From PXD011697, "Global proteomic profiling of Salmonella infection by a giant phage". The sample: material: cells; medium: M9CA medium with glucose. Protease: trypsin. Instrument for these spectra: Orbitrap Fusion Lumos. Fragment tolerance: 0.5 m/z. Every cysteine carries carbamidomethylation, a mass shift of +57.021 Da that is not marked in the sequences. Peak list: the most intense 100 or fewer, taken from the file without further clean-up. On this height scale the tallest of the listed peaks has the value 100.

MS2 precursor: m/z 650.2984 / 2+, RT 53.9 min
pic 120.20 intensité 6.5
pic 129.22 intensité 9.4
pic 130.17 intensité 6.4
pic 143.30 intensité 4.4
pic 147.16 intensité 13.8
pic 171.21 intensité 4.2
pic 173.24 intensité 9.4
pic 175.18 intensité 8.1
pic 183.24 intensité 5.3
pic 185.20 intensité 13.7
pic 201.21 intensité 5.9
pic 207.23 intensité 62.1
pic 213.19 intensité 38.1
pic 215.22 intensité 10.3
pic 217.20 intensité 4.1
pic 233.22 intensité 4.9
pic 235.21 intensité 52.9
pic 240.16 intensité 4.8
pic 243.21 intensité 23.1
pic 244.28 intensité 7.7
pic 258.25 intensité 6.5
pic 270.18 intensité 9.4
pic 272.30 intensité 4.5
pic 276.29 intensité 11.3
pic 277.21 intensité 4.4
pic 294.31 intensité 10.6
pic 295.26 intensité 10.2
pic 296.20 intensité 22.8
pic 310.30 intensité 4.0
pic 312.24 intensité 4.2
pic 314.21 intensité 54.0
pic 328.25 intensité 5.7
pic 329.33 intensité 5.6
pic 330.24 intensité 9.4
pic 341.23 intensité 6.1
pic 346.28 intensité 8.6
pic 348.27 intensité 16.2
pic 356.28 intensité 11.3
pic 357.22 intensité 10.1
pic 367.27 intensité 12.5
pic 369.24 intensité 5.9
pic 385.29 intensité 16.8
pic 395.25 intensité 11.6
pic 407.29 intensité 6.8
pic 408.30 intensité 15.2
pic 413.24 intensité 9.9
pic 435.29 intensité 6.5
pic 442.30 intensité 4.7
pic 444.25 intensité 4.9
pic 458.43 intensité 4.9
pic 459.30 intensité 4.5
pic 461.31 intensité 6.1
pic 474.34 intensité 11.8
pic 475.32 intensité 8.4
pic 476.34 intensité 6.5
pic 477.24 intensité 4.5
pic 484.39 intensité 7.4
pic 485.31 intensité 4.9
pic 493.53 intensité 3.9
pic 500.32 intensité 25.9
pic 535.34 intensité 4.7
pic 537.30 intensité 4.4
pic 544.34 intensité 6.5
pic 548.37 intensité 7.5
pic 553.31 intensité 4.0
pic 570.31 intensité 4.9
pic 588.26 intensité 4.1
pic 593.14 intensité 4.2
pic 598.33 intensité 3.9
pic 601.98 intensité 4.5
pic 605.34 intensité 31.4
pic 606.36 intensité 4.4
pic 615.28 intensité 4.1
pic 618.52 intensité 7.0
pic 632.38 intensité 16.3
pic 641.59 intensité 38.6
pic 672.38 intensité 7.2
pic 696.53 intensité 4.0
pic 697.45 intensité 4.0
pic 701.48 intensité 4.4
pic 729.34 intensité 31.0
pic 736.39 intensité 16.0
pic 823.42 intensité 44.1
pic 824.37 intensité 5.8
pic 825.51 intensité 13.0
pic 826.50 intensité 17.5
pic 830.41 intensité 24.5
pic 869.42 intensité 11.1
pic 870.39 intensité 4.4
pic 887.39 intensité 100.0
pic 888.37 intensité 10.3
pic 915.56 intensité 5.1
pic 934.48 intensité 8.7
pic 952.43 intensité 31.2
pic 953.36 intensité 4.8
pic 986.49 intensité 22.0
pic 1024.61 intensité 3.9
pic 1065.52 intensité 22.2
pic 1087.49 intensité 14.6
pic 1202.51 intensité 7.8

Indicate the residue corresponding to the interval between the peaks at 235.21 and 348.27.
Gap 113.06: leucine or isoleucine (L/I), residue mass 113.08.

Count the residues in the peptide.
The peptide has 12 residues.

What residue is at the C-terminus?
Lysine, i.e. K.

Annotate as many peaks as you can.
207.23 a2
235.21 b2
823.42 y8
641.59 p-H2O++
605.34 y6
952.43 y9
1065.52 y10
348.27 b3
736.39 y7
147.16 y1
294.31 y6-H2O++
330.24 b3-H2O
129.22 y1-H2O
934.48 y9-H2O
346.28 y3
548.37 y5
120.20 imm(F)
461.31 y4
201.21 y2-NH3
824.37 y8 13C
328.25 y3-H2O
444.25 y4-NH3
953.36 y9 13C
606.36 y6 13C
588.26 y6-NH3
217.20 b2-H2O

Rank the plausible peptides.
SFLESMGSDQAK 0.99